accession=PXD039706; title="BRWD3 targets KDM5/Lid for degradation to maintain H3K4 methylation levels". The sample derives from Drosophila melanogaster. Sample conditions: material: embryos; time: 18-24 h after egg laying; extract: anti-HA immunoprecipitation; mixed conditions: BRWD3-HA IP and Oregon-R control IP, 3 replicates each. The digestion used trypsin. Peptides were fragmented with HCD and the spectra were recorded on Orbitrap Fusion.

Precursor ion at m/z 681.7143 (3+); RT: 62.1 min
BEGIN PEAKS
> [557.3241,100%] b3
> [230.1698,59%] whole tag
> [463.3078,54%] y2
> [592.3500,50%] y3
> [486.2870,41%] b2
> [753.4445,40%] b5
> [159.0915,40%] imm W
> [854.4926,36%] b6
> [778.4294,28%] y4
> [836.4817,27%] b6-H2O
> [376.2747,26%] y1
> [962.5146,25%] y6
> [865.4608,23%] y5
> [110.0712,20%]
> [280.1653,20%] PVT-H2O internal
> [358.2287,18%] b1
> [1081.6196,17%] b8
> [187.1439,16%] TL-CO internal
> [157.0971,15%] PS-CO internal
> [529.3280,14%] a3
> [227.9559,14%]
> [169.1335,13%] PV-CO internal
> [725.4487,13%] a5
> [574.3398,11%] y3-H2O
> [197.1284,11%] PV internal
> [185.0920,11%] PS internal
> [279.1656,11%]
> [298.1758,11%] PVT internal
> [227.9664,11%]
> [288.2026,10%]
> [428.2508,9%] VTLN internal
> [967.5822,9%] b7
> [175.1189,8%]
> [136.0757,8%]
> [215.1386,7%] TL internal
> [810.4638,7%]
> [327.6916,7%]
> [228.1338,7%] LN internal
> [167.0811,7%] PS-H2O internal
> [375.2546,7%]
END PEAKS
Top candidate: (tmt)-QQAPVTLNPSWESK(tmt)
Probability: 99%
Calculated mass: 2042.1202 Da
Matched intensity: 88%
Bonds covered: 12 of 13
Measured neutral mass: 2042.121 Da